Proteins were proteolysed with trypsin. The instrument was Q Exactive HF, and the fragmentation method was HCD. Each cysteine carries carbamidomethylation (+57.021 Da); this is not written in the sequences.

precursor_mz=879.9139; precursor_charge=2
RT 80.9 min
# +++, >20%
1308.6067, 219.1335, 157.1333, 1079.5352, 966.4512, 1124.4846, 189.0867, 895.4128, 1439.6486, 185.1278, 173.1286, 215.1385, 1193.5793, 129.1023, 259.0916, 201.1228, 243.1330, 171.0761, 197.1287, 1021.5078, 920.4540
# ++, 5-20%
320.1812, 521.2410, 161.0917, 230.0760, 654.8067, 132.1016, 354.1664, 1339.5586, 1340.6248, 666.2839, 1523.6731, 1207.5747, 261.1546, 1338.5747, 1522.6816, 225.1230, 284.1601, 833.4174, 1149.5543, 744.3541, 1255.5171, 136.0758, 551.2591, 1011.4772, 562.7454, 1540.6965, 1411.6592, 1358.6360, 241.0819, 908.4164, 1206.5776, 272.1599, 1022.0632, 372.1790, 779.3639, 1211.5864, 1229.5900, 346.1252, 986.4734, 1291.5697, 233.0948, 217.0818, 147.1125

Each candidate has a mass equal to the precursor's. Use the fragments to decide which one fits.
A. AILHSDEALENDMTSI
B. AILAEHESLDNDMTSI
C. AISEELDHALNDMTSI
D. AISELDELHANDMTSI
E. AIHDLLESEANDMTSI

Answer: C
Matched fragment ions of the b and y series: 10 for A, 12 for B, 15 for C, 12 for D and 10 for E.

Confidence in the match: very strong, 99%
Explained peaks:
1308.61  b12
219.13  y2
157.13  a2
1079.54  b10
966.45  b9
189.09  internal-TS
895.41  b8
1439.65  b13
185.13  b2
215.14  internal-EL-CO
1193.58  b11
259.09  internal-EE
201.12  y2-H2O
243.13  internal-EL
171.08  internal-TS-H2O
320.18  y3
161.09  internal-TS-CO
230.08  internal-ND
654.81  b12++
132.10  y1
354.17  internal-EEL-H2O
1340.62  y12-H2O
1523.67  b14-NH3
1522.68  b14-H2O
225.12  internal-EL-H2O
1540.70  b14
1411.66  a13
1358.64  y12
241.08  internal-EE-H2O
272.16  b3
372.18  internal-EEL
1229.59  y11
346.13  internal-SEE
1291.57  b12-NH3
233.09  internal-MT
217.08  internal-SE